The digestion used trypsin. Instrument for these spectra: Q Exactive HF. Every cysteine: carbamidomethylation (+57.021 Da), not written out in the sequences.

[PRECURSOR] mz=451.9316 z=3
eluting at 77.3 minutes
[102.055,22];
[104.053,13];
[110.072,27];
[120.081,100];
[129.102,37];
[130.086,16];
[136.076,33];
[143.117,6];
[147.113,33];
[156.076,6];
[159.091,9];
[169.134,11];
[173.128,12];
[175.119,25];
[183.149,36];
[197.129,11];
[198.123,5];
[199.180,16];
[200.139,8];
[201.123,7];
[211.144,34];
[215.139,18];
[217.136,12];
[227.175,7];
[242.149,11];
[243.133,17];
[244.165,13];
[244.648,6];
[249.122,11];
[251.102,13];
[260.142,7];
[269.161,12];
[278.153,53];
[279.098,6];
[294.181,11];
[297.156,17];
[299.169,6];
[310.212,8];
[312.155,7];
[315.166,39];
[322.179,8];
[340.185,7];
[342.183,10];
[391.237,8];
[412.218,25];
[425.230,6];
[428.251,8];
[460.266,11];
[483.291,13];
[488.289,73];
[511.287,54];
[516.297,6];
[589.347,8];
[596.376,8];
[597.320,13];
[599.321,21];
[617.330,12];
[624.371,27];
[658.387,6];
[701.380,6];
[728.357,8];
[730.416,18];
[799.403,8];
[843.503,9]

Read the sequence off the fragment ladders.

The precursor at m/z 451.9316, charge 3+, has a neutral mass of 1352.773 Da.

The y series is read from the C-terminus and starts from water plus a proton (19.018):
y1 147.113: +128.095 = K
y2 278.153: +131.040 = M
y3 391.237: +113.084 = L/I
y4 488.289: +97.052 = P
y5 617.330: +129.041 = E
y6 730.416: +113.086 = L/I
y7 843.503: +113.087 = L/I
What remains between the final y ion and the whole peptide (MH+)? 510.28 = unidentified residues

b ions read from the N-terminal end; the starting point is a proton (1.007):
b2 200.139: +199.132 = a gap that may be A + K (this step gives no order)
b3 315.166: +115.027 = D
b4 412.218: +97.052 = P
b5 511.287: +99.069 = V
b6 624.371: +113.084 = L/I

These steps get as far as <199.132>DPVLLEPLMK, leaving the gaps open. I and L are not distinguished.

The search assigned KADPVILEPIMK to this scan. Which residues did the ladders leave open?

- KA: calculated 199.132, observed 199.132
The whole peptide comes to 1352.774 Da, against 1352.773 measured.

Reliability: 99%
Identified fragments: 102.055 (imm(E)), 104.053 (imm(M)), 129.102 (y1-18), 130.086 (y1-17), 147.113 (y1), 200.139 (b2), 244.648 (y4^2), 260.142 (y2-18), 278.153 (y2), 297.156 (b3-18), 310.212 (internal PVI), 312.155 (internal DPV), 315.166 (b3), 340.185 (internal LEP), 342.183 (internal PIM), 391.237 (y3), 412.218 (b4), 483.291 (a5), 488.289 (y4), 511.287 (b5), 596.376 (a6), 599.321 (y5-18), 617.330 (y5), 624.371 (b6), 730.416 (y6), 843.503 (y7)